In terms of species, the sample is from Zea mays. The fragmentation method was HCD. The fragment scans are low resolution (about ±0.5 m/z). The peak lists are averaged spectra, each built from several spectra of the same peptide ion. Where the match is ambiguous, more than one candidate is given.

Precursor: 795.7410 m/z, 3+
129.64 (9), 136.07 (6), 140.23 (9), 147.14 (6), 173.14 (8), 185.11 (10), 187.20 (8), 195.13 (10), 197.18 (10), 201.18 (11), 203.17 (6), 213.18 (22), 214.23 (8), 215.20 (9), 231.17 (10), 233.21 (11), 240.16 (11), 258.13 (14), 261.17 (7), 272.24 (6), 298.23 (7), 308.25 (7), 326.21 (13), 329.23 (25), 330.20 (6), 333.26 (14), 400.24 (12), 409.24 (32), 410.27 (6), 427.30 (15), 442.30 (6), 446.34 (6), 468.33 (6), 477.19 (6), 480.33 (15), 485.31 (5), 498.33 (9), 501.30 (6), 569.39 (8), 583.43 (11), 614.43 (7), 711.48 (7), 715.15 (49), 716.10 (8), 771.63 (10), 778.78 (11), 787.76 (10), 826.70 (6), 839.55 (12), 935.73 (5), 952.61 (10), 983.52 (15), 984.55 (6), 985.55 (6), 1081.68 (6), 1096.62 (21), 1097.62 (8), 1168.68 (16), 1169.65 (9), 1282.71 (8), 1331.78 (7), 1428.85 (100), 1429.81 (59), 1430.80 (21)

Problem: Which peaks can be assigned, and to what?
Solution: Y immonium 136.07 | y(1) 147.14 | a(2) 203.17 | b(2)-H2O 213.18 | b(2) 231.17 | b(3)-H2O 326.21 | y(2) 333.26 | b(4)-H2O 427.30 | y(3) 446.34 | b(5)-H2O 498.33 | b(6)-H2O 569.39 | y(4) 583.43 | y(5) 711.48 | y(11)++ 715.15 | y(12)++ 771.63 | y(13)-H2O++ 826.70 | y(6) 839.55 | y(7) 952.61 | y(8) 1081.68 | y(9) 1168.68 | y(9) isotope 1169.65 | y(10) 1331.78 | y(11) 1428.85 | y(11) isotope 1429.81

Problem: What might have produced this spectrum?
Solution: ETLTAAEQIPYSEIQQHIWK
Probability correct: 0.99

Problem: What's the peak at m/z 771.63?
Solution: Ion: y(12)++. m/z: 771.63. Corresponds to the last 12 residues (IPYSEIQQHIWK), charge 2+.

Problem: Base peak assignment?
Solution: The ion y(11) accounts for m/z 1428.85: the last 11 residues (PYSEIQQHIWK), charge 1+.

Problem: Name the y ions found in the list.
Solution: y1, y2, y3, y4, y5, y6, y7, y8, y9, y10, y11 and y12.